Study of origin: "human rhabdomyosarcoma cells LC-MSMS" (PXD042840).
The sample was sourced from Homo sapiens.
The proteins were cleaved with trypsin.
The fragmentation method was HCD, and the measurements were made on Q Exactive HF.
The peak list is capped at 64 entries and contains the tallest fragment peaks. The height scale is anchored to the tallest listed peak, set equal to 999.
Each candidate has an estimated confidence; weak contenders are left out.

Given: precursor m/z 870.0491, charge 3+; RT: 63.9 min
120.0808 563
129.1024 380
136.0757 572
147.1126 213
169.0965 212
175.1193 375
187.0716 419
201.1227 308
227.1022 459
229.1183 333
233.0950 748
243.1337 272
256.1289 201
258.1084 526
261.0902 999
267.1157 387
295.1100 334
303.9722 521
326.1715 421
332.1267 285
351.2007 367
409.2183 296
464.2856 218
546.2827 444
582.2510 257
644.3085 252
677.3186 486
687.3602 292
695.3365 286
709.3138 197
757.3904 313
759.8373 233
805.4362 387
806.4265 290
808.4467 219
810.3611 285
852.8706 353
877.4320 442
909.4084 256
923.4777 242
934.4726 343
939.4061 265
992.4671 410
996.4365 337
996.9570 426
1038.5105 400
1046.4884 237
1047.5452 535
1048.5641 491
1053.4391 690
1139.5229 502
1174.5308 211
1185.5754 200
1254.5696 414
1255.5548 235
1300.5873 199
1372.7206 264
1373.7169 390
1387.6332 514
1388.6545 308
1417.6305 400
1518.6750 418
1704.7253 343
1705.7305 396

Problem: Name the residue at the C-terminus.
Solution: R, arginine.

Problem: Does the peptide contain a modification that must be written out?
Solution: No, there is none to report.

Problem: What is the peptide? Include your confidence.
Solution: MEAGEVSSLGETYDFDSIMHYAR, very strong

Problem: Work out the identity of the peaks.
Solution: immonium F (120.0808); immonium Y (136.0757); y1 (175.1193); a2 (233.0950); internal EAG (258.1084); b2 (261.0902); b3 (332.1267); y3 (409.2183); y4 (546.2827); y5 (677.3186); y11++ (709.3138); y12++ (759.8373); y14++ (852.8706); y7 (877.4320); y15++ (909.4084); y8 (992.4671); y17++ (996.4365); y9 (1139.5229); y21++ (1174.5308); y10 (1254.5696); y11 (1417.6305); y12 (1518.6750); y14 (1704.7253); y14 13C (1705.7305)

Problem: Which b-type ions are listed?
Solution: b2 and b3.